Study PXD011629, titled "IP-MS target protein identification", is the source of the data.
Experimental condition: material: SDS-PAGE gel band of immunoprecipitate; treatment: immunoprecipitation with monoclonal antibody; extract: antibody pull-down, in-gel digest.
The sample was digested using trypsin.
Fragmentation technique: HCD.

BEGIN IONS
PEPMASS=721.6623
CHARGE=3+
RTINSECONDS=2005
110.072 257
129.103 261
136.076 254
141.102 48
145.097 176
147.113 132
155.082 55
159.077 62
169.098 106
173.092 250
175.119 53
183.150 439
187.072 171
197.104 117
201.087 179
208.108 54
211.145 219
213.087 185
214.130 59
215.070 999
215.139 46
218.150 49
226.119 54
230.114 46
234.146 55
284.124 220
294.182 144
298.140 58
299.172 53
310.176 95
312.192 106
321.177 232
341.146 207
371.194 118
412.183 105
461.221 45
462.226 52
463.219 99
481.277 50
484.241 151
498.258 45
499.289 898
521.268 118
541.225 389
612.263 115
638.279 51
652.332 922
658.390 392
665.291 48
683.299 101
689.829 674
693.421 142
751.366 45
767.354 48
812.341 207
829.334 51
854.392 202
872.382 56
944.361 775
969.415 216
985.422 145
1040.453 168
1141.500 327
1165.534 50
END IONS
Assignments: y1-H2O at 129.103, immonium Y at 136.076, y1 at 147.113, a2 at 173.092, b2 at 201.087, y2 at 234.146, internal-APD at 284.124, internal-PIT-H2O at 294.182, internal-AEP at 298.140, internal-PIT at 312.192, y3 at 321.177, internal-PDAG at 341.146, internal-PDAGA at 412.183, y4 at 484.241, internal-PITAD at 498.258, internal-PDAGAE at 541.225, b7 at 612.263, y6 at 652.332, b8-H2O at 665.291, b8 at 683.299, y7 at 767.354, b9 at 812.341, y8 at 854.392, y9 at 969.415, y10 at 1040.453, y11 at 1141.500
Peptide call: EAAPDAGAEPITADSDPAYSSK
Match confidence: almost certain, 99%
Competing matches: none close
Calculated monoisotopic mass: 2161.9651 Da; Precursor error: -0.0 ppm; Matched intensity: 42%; Cleavages seen: 14 of 21; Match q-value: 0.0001; Protein match: Cell cycle and apoptosis regulator protein 2 (CCAR2, Q8N163); Protein positions: 288-309; Organism: Homo sapiens; Residues whose order the peaks leave open: E1-A2, A3-G7, P10-I11, P17-A18